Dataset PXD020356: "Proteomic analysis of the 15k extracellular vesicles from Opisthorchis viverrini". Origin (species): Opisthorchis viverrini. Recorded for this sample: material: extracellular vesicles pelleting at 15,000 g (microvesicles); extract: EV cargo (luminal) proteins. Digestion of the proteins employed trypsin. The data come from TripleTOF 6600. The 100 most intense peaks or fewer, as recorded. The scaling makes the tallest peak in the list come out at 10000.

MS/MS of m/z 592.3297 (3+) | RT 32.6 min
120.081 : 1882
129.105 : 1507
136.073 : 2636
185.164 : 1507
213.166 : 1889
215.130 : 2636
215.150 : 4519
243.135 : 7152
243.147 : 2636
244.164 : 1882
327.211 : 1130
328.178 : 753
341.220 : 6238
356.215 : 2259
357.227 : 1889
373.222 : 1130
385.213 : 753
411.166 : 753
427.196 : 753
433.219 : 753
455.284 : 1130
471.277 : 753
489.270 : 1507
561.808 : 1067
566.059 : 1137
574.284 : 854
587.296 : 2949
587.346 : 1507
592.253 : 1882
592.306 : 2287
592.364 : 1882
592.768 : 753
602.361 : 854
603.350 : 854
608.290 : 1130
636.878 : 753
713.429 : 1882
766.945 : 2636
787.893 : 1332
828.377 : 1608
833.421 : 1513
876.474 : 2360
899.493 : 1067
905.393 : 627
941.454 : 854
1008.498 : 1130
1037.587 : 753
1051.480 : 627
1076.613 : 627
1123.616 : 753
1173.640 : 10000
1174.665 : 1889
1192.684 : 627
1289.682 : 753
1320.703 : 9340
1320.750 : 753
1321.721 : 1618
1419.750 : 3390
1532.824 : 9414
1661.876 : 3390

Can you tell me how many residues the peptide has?
15 amino acid residues.

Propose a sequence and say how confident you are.
* IEIVFPAEYPFKPPK	99%

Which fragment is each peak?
{"120.081": "immonium F", "136.073": "immonium Y", "243.135": "b2", "244.164": "y2", "341.220": "y3", "356.215": "b3", "357.227": "y6++", "373.222": "internal PFK", "455.284": "b4", "489.270": "internal EIVF", "602.361": "b5", "713.429": "y6", "766.945": "y13++", "899.493": "b8", "1173.640": "y10", "1320.703": "y11", "1419.750": "y12", "1532.824": "y13", "1661.876": "y14"}

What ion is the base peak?
Ion: y10. m/z: 1173.640. Corresponds to the last 10 residues (PAEYPFKPPK), charge 1+.

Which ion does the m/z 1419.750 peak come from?
That peak, m/z 1419.750, is y12: the last 12 residues (VFPAEYPFKPPK), charge 1+.

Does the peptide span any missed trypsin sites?
None.

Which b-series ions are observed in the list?
b2, b3, b4, b5 and b8.